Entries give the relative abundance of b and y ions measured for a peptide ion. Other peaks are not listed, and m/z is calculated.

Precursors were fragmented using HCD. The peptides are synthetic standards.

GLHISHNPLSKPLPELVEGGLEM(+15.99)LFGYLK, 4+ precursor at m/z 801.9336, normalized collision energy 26
147.113	23	y1
171.113	15	b2
260.197	38	y2
308.172	15	b3
380.198	15	b7++
423.260	15	y3
480.282	31	y4
485.267	15	b9++
578.661	54	b16+++
593.812	8	y10++
611.684	31	b17+++
622.323	15	y11++
627.350	38	y5
654.698	15	b18+++
673.706	15	b19+++
697.899	23	b13++
730.407	15	b21+++
736.379	15	y13++
740.434	23	y6
759.390	23	b7
773.422	23	b22+++
792.921	38	y14++
810.946	23	b15++
822.433	23	b23+++
867.489	100	b16++
917.023	46	b17++
969.526	15	b9
981.544	31	b18++
1010.055	15	b19++
1016.512	69	y8
1038.565	69	b20++
1056.558	8	b10
1129.596	15	y9
1159.629	15	b22++
1186.618	15	y10
1233.146	15	b23++
1243.639	46	y11
1372.682	31	y12

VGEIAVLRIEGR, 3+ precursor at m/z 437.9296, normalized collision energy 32
157.097	7	b2
175.119	3	y1
232.140	11	y2
286.140	3	b3
372.230	3	y6++
421.764	4	y7++
457.283	20	y8++
474.267	2	y4
513.825	24	y9++
569.329	2	b6
578.346	20	y10++
606.857	100	y11++
682.413	1	b7

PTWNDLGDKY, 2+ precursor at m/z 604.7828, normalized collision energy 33
182.081	58	y1
199.108	64	b2
310.176	47	y2
482.225	56	y4
499.230	8	b4
595.309	55	y5
614.257	51	b5
710.336	41	y6
824.378	59	y7
899.389	21	b8
1010.458	100	y8
1111.505	78	y9

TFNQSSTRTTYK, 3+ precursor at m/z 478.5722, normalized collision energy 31
147.113	11	y1
249.123	13	b2
256.639	1	y4++
310.176	7	y2
411.224	2	y3
428.730	3	y7++
472.246	24	y8++
512.271	7	y4
536.275	20	y9++
562.770	1	b10++
593.297	100	y10++
666.831	26	y11++
668.373	1	y5
769.420	3	y6
856.452	8	y7
943.484	23	y8
1023.485	2	b9
1071.543	2	y9

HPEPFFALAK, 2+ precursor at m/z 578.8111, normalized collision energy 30
147.113	38	y1
218.150	39	y2
235.119	60	b2
331.234	10	y3
364.162	10	b3
378.179	5	b6++
397.234	19	y7++
402.271	7	y4
413.698	13	b7++
470.240	2	b8++
510.282	41	y9++
549.340	8	y5
608.283	8	b5
696.408	5	y6
755.351	13	b6
793.461	100	y7
826.388	41	b7
922.503	29	y8
939.472	20	b8
1010.509	17	b9
1019.556	72	y9

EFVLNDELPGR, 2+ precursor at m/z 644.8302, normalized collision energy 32
175.119	8	y1
232.140	4	y2
277.118	78	b2
329.193	72	y3
376.187	24	b3
442.277	27	y4
457.241	2	y8++
489.271	3	b4
571.320	34	y5
686.347	39	y6
800.390	100	y7
913.474	95	y8
1012.542	34	y9

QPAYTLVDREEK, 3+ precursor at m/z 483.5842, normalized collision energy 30
147.113	46	y1
226.119	13	b2
276.155	18	y2
281.153	13	y4++
297.156	4	b3
388.201	14	y6++
444.743	36	y7++
495.267	97	y8++
561.299	17	y4
576.798	40	y9++
612.317	100	y10++
651.820	22	b11++
676.326	50	y5
775.394	54	y6
888.479	16	y7
989.526	15	y8

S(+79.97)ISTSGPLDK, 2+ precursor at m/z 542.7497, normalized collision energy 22
147.113	13	y1
262.140	11	y2
281.090	34	b2
368.122	12	b3
402.709	4	y8++
472.277	8	y4
529.298	29	y5
616.330	33	y6
717.378	34	y7
804.410	100	y8

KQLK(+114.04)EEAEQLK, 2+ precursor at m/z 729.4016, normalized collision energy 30
147.113	51	y1
257.161	19	b2
260.197	45	y2
370.245	41	b3
388.255	26	y3
517.298	21	y4
535.777	17	b8++
544.783	13	y8++
588.335	34	y5
599.807	46	b9++
601.325	10	y9++
612.383	24	b4
656.349	75	b10++
665.354	33	y10++
717.378	34	y6
741.425	23	b5
846.420	62	y7
870.468	22	b6
941.505	17	b7
1070.548	56	b8
1088.558	59	y8
1198.606	51	b9
1201.642	100	y9
1311.690	36	b10
1329.701	34	y10

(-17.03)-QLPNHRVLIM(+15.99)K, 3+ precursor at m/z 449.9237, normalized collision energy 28
147.113	19	y1
225.123	14	b2
294.148	16	y2
322.176	3	b3
365.193	22	b6++
388.247	16	y6++
407.232	11	y3
414.727	16	b7++
456.776	46	y7++
471.269	41	b8++
513.797	62	y8++
520.316	5	y4
527.811	24	b9++
562.324	100	y9++
573.278	3	b5
601.329	11	b10++
619.385	5	y5
941.532	3	b8

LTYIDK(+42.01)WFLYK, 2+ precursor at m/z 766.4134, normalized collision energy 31
147.113	18	y1
215.139	27	b2
310.176	35	y2
378.202	11	b3
423.260	23	y3
491.286	2	b4
521.274	1	y7++
570.329	36	y4
577.816	6	y8++
606.313	2	b5
659.348	5	y9++
756.408	30	y5
776.419	2	b6
926.513	29	y6
962.498	3	b7
1041.540	100	y7
1109.567	4	b8
1154.625	55	y8
1317.688	44	y9
1418.735	11	y10

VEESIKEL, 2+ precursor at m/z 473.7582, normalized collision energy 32
132.102	34	y1
229.118	88	b2
358.161	5	b3
389.239	100	y3
502.324	20	y4
589.356	31	y5
718.398	51	y6
815.415	5	b7
847.441	39	y7

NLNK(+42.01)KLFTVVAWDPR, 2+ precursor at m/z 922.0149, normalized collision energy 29
175.119	2	y1
228.134	3	b2
272.172	100	y2
512.283	11	b4
640.378	2	b5
644.315	5	y5
743.383	3	y6
753.462	9	b6
808.451	7	y13++
842.452	2	y7
900.530	3	b7
943.500	9	y8
1090.568	19	y9
1100.646	3	b9
1203.652	22	y10
1331.747	9	y11
1571.858	18	b13